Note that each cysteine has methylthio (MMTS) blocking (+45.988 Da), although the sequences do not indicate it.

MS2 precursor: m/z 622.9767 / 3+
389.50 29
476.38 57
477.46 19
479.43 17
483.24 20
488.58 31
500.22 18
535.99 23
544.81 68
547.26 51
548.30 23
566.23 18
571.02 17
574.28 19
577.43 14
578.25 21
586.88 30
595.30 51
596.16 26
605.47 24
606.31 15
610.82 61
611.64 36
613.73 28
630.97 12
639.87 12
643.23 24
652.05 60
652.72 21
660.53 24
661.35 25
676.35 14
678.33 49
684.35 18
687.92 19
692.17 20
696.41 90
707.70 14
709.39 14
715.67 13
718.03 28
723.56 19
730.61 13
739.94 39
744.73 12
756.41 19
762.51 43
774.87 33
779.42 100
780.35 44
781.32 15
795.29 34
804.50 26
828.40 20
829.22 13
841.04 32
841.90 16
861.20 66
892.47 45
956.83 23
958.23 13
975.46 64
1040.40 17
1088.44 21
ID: NATNVEQAFITMASEIK (strong)
Modified residues: none | Chemical formula: C80H131N21O28S | Monoisotopic mass: 1865.9193 Da | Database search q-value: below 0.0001 | Protein: Ras-related protein Rab-1A (BEMITA_LOCUS10256, A0A9P0C637) | Protein positions: 154-170 | Measured neutral mass: 1865.908 Da | Residues whose order the peaks leave open: N1-V5, E6-A8
Assigned peaks: 476.38 y4; 547.26 y5; 678.33 y6; 779.42 y7; 892.47 y8; 684.35 y12^2; 500.22 b5; 828.40 b8; 975.46 b9; 488.58 b9^2; 544.81 b10^2; 595.30 b11^2; 696.41 b13^2; 739.94 b14^2; 804.50 b15^2; 861.20 b16^2; 483.24 b5-17; 479.43 b9-18^2; 652.05 b12-18^2; 477.46 y4+i; 548.30 y5+i; 780.35 y7+i; 829.22 b8+i

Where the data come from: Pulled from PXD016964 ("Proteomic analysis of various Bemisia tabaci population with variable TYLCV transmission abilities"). Source organism: Bemisia tabaci. Recorded for this sample: material: whole adult insects; medium: cotton seedlings. Proteolysis was carried out with trypsin. MS instrument: LTQ Orbitrap Velos. Low-resolution MS/MS; allow 0.5 m/z on fragment masses.